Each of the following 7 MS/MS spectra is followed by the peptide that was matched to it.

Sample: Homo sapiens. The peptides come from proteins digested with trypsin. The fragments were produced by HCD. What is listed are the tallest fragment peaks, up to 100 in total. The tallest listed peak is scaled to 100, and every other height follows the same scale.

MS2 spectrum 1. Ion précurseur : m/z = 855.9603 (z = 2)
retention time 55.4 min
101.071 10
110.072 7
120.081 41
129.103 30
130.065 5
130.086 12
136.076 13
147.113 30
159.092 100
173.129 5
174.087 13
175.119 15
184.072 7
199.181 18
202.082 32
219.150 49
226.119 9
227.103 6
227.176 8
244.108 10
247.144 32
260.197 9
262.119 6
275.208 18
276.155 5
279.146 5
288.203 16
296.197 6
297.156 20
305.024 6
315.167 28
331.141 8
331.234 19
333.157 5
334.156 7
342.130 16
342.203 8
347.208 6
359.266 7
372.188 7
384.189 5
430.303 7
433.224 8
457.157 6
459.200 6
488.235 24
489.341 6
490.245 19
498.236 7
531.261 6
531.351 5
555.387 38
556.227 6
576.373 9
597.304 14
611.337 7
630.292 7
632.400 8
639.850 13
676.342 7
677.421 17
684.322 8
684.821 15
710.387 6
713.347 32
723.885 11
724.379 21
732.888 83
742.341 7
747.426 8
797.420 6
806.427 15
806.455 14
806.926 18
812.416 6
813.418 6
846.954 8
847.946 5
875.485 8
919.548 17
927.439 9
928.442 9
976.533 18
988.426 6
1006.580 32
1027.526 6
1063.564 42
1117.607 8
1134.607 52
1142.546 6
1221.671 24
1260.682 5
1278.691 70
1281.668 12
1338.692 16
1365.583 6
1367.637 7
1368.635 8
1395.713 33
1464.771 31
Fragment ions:
  101.071 Imm-Q
  120.081 Imm-F
  129.103 y1-H2O
  130.086 y1-NH3
  147.113 y1
  159.092 Imm-W
  219.150 a2
  244.108 internal WG
  247.144 b2
  275.208 y2
  331.141 internal WGS
  334.156 internal FW
  433.224 b3
  459.200 internal WGSQ
  489.341 y4
  490.245 b4
  576.373 y5
  611.337 y11²⁺
  639.850 y12²⁺
  677.421 y6
  723.885 y13-H2O²⁺
  724.379 y13-NH3²⁺
  732.888 y13²⁺
  797.420 y14-H2O²⁺
  806.427 y14²⁺
  806.926 y14²⁺+i
  846.954 precursor-H2O²⁺
  919.548 y8
  1006.580 y9
  1117.607 y10-NH3
  1221.671 y11
  1260.682 y12-H2O
  1278.691 y12
  1464.771 y13
Candidate: VFWGSQSLETSTIKK [0.99]
Calculated mass: 1709.8988 Da | Matched intensity: 50% | From protein: RasGAP-activating-like protein 1 (RASAL1, O95294)

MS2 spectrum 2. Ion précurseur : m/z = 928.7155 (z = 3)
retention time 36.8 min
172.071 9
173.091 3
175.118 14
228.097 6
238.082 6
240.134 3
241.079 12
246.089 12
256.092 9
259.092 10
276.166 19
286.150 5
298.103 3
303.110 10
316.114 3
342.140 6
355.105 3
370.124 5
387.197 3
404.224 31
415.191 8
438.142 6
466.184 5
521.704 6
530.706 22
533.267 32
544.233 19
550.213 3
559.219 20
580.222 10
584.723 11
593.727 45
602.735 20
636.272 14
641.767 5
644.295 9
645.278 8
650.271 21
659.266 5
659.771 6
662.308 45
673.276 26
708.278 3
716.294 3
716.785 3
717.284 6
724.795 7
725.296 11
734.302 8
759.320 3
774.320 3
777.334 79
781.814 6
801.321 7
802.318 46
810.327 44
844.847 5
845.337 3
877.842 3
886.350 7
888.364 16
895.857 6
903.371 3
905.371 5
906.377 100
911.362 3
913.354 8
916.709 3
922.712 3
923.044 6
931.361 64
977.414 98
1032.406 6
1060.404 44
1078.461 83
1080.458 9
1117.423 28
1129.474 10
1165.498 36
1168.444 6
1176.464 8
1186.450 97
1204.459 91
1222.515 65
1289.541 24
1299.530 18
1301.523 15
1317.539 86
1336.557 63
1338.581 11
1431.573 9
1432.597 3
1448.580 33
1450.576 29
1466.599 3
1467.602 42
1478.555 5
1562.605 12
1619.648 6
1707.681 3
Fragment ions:
  172.071 internal NG
  173.091 internal TA
  175.118 y1
  241.079 internal EE-H2O
  246.089 internal MN
  259.092 internal EE
  276.166 y2
  286.150 b2
  298.103 internal EEG-H2O
  303.110 internal MNG
  316.114 internal EEG
  387.197 a3
  404.224 y3
  415.191 b3
  466.184 b7²⁺
  521.704 b8-H2O²⁺
  530.706 b8²⁺
  533.267 y4
  544.233 b4
  550.213 b9-H2O²⁺
  559.219 b9²⁺
  593.727 b10-H2O²⁺
  602.735 b10²⁺
  644.295 y5-H2O
  645.278 y5-NH3
  650.271 b11-H2O²⁺
  659.771 y12-H2O²⁺
  662.308 y5
  673.276 b5
  724.795 b12²⁺
  725.296 y13-H2O²⁺
  734.302 y13²⁺
  759.320 y6-H2O
  774.320 a6
  777.334 y6
  781.814 b13²⁺
  801.321 b14-H2O²⁺
  802.318 b6
  810.327 b14²⁺
  888.364 y7-H2O
  895.857 b16-NH3²⁺
  903.371 a7
  906.377 y7
  913.354 b7-H2O
  922.712 precursor-H2O³⁺
  923.044 precursor-NH3³⁺
  931.361 b7
  977.414 y8
  1032.406 a8
  1060.404 b8
  1078.461 y9
  1117.423 b9
  1165.498 y10
  1176.464 y21-H2O²⁺
  1186.450 b10-H2O
  1204.459 b10
  1222.515 y11
  1289.541 a11
  1299.530 b11-H2O
  1317.539 b11
  1336.557 y12
  1448.580 b12
  1450.576 y13-NH3
  1467.602 y13
  1619.648 b14
Candidate: REEEEEEEGSIMNGSTAEDEEQTR [0.99]
Calculated mass: 2783.1312 Da | Matched intensity: 89% | From protein: Nexilin (NEXN, Q0ZGT2)

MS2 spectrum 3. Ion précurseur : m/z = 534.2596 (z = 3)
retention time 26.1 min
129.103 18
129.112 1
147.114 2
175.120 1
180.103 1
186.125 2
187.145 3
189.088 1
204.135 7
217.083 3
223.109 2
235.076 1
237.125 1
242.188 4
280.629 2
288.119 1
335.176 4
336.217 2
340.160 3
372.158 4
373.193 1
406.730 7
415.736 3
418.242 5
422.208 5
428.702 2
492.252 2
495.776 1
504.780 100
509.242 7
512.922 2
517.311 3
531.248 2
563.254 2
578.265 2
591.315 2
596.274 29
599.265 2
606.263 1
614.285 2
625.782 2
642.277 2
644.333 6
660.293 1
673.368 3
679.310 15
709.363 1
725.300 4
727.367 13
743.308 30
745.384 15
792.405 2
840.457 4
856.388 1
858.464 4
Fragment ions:
  129.103 y1-H2O
  147.114 y1
  186.125 y2-H2O
  189.088 internal SE-CO
  204.135 y2
  217.083 internal SE
  235.076 internal M(+15.99)S
  242.188 b2
  288.119 internal GET
  335.176 y3
  340.160 y7-CH4SO²⁺
  372.158 y7²⁺
  373.193 b7²⁺
  422.208 y4
  428.702 y8²⁺
  509.242 y5
  563.254 y11-H2O²⁺
  578.265 y6-H2O
  596.274 y6
  644.333 b6
  679.310 y7-CH4SO
  725.300 y7-H2O
  727.367 b7-H2O
  743.308 y7
  745.384 b7
  840.457 b8-H2O
  856.388 y8
  858.464 b8
Candidate: LKSEGETIM(+15.99)SSSMGK [0.99]
Calculated mass: 1599.7484 Da | Matched intensity: 55% | From protein: Coatomer subunit delta (ARCN1, P48444)

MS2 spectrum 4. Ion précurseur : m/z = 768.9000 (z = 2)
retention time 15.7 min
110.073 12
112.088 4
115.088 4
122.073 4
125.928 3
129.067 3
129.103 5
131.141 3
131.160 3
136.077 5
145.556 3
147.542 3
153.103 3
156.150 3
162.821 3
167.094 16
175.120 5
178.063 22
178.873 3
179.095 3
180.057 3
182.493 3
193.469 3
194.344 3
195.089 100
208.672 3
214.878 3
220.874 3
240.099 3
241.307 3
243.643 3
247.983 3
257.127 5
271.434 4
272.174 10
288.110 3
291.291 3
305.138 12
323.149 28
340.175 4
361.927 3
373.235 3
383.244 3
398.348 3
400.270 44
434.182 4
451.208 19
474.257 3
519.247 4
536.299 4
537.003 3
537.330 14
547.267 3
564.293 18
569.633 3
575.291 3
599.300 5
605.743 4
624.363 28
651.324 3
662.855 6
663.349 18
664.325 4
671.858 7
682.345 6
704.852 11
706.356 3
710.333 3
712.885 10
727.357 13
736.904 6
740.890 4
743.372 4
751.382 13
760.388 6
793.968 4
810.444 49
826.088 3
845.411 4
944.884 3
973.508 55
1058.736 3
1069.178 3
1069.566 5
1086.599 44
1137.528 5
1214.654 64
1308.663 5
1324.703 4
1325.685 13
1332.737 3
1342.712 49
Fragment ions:
  110.073 Imm-H
  112.088 Imm-R-NH3
  129.103 y1-H2O
  136.077 Imm-Y
  167.094 a2
  195.089 b2
  257.127 internal QQ
  305.138 b3-H2O
  323.149 b3
  383.244 y3-NH3
  400.270 y3
  434.182 b4-NH3
  451.208 b4
  536.299 a5
  537.330 y4
  547.267 b5-NH3
  564.293 b5
  624.363 y5
  662.855 y10-H2O²⁺
  663.349 y10-NH3²⁺
  671.858 y10²⁺
  710.333 b6-NH3
  727.357 b6
  760.388 precursor-NH3²⁺
  810.444 y6
  973.508 y7
  1069.566 y8-NH3
  1086.599 y8
  1137.528 b9
  1214.654 y9
  1324.703 y10-H2O
  1325.685 y10-NH3
  1342.712 y10
Candidate: GHQQLYWSHPRK [0.99]
Calculated mass: 1535.7746 Da | Matched intensity: 73% | From protein: Small ribosomal subunit protein uS14 (RPS29, P62273)

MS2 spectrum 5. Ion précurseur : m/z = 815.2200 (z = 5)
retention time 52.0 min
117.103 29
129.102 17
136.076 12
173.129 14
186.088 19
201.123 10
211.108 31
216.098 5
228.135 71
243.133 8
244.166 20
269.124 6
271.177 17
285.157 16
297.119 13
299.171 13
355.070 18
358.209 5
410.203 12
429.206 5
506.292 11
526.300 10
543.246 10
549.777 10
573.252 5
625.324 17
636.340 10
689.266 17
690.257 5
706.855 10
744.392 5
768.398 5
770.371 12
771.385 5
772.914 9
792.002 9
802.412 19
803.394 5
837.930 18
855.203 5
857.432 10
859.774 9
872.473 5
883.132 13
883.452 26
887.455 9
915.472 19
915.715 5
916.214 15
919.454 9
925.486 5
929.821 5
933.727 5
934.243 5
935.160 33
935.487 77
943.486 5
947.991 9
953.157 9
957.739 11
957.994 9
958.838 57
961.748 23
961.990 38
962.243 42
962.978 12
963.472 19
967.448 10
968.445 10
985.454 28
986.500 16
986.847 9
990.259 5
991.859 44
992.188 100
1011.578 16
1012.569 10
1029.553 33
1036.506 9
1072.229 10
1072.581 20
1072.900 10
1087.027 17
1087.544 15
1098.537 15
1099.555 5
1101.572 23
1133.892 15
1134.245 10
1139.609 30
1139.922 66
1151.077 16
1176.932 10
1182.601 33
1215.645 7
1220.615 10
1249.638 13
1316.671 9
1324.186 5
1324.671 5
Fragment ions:
  129.102 y1-H2O
  136.076 Imm-Y
  186.088 internal GGA
  211.108 b2-NH3
  228.135 b2
  244.166 y2
  285.157 b3
  299.171 internal GGAL
  358.209 y3
  506.292 y8²⁺
  526.300 b6
  770.371 b8
  802.412 y13²⁺
  837.930 y14²⁺
  883.132 y22³⁺
  919.454 y15²⁺
  935.160 y24³⁺
  935.487 y24³⁺+i
  958.838 y25³⁺
  962.978 y16²⁺
  963.472 y16²⁺+i
  967.448 b10-H2O
  968.445 b10-NH3
  985.454 b10
  991.859 y26³⁺
  992.188 y26³⁺+i
  1011.578 y8
  1029.553 y27³⁺
  1036.506 y17²⁺
  1072.229 y28³⁺
  1087.027 y18²⁺
  1098.537 b11
  1139.609 y30³⁺
  1151.077 y19²⁺
  1182.601 y31³⁺
  1324.186 y22²⁺
  1324.671 y36³⁺
Candidate: VQGGALEDSQLVAGVAFKKTFSYAGFEMQPKKYHNPK picked at isotope +1 [0.90]
Calculated mass: 4070.0724 Da | Matched intensity: 53% | From protein: T-complex protein 1 subunit eta (CCT7, Q99832)

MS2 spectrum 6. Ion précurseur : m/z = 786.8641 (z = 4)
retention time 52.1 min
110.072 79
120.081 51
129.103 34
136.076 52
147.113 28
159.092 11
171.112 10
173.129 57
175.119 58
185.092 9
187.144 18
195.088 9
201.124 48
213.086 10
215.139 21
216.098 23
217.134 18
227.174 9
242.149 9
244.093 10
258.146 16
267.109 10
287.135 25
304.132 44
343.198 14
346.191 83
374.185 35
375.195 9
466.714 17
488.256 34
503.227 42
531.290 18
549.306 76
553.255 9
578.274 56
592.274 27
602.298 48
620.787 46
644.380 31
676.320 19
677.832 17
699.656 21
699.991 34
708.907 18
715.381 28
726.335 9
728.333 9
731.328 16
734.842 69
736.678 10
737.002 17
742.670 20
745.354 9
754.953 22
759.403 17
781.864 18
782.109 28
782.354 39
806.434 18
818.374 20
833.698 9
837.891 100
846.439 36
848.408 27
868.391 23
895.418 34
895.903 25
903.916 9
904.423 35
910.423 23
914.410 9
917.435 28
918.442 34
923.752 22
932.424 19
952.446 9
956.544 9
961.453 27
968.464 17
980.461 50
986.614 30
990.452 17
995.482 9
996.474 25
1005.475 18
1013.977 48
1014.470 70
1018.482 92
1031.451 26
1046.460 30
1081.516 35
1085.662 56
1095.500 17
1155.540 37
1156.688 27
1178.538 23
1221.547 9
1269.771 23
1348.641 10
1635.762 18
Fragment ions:
  110.072 Imm-H
  120.081 Imm-F
  136.076 Imm-Y
  159.092 Imm-W
  175.119 y1
  531.290 y4
  578.274 y10²⁺
  644.380 y5
  699.656 y19³⁺
  699.991 y19³⁺+i
  742.670 y20³⁺
  759.403 y6
  782.354 precursor-H2O⁴⁺
  837.891 y15²⁺
  846.439 y7
  895.418 y16²⁺
  923.752 y25³⁺
  952.446 b25³⁺
  961.453 y8
  980.461 y18²⁺
  1018.482 y9
  1155.540 y10
Candidate: (+42.01)-FWEVISDEHGIDPTGTYHGDSDLQLDR [0.90]
Calculated mass: 3143.4108 Da | Matched intensity: 32% | From protein: Tubulin beta chain (TUBB, P07437)

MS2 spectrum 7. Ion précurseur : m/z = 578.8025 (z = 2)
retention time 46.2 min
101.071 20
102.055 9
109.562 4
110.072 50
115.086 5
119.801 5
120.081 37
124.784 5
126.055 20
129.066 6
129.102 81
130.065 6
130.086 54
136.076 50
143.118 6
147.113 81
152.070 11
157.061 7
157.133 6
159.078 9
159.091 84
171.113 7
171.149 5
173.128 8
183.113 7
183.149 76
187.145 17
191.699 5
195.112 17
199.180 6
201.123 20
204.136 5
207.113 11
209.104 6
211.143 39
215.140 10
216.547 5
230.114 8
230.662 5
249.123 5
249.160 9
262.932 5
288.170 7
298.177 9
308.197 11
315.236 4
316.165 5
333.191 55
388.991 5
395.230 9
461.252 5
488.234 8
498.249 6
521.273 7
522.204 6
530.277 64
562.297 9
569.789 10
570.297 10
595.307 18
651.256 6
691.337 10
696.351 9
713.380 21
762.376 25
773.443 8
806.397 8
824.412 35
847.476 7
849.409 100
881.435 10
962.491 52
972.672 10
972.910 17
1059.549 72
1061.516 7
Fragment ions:
  101.071 Imm-Q
  102.055 Imm-E
  129.102 y1-H2O
  130.086 y1-NH3
  147.113 y1
  159.078 internal SA
  159.091 Imm-W
  173.128 internal LS-CO
  183.113 internal LS-H2O
  183.149 internal PL-CO
  195.112 b2
  201.123 internal LS
  211.143 internal PL
  230.114 internal TQ
  298.177 internal PLS
  308.197 b3
  316.165 y2-NH3
  333.191 y2
  395.230 b4
  461.252 y3
  521.273 y9-H2O²⁺
  530.277 y9²⁺
  562.297 y4
  595.307 b6
  691.337 y5
  696.351 b7
  762.376 y6
  806.397 b8-H2O
  824.412 b8
  849.409 y7
  962.491 y8
  1059.549 y9
Candidate: PPLSAETQWK [0.99]
Calculated mass: 1155.5924 Da | Matched intensity: 69% | From protein: Dimethylglycine dehydrogenase, mitochondrial (DMGDH, Q9UI17)